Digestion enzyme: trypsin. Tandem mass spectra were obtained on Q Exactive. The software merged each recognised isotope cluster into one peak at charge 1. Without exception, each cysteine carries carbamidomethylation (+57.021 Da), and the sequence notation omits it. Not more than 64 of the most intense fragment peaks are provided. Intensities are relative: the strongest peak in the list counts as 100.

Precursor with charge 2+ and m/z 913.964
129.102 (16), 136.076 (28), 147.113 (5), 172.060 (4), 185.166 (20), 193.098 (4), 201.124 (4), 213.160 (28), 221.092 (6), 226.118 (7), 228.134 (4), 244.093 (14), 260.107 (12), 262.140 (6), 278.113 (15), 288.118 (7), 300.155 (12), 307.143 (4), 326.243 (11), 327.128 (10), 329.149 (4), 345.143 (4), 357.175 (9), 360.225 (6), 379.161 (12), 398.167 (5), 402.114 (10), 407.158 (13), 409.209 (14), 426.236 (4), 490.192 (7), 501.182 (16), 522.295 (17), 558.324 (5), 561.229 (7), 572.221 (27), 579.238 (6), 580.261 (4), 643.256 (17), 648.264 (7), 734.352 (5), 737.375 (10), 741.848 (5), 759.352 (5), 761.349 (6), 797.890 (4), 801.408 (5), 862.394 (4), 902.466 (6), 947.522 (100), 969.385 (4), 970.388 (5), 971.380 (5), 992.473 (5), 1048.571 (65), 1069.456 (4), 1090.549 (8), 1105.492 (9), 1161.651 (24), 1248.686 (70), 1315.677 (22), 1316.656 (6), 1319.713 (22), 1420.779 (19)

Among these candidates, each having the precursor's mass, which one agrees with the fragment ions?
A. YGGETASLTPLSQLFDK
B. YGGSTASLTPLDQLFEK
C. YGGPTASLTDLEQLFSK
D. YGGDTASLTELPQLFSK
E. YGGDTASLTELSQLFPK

The peptide is YGGETASLTPLSQLFDK (A). A count of matched b and y ions gives 16 for A, 3 for B, 3 for C, 3 for D and 3 for E.

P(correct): 0.99
Fragment assignments:
- y1, 147.113
- y2, 262.140
- y3, 409.209
- y4, 522.295
- y6, 737.375
- y8, 947.522
- y9, 1048.571
- y10, 1161.651
- y11, 1248.686
- y12, 1319.713
- y13, 1420.779
- b2, 221.092
- b3, 278.113
- b4, 407.158
- b6, 579.238
- b11, 1090.549
- y1-H2O, 129.102
- b3-H2O, 260.107
- b5-H2O, 490.192
- b6-H2O, 561.229
- b7-H2O, 648.264
- b8-H2O, 761.349
- b9-H2O, 862.394
- a2, 193.098
- a4, 379.161
- int(SL), 201.124
- int(GGE), 244.093
- int(GET), 288.118
- int(GGET), 345.143
- int(PLSQ), 426.236
- Y immonium, 136.076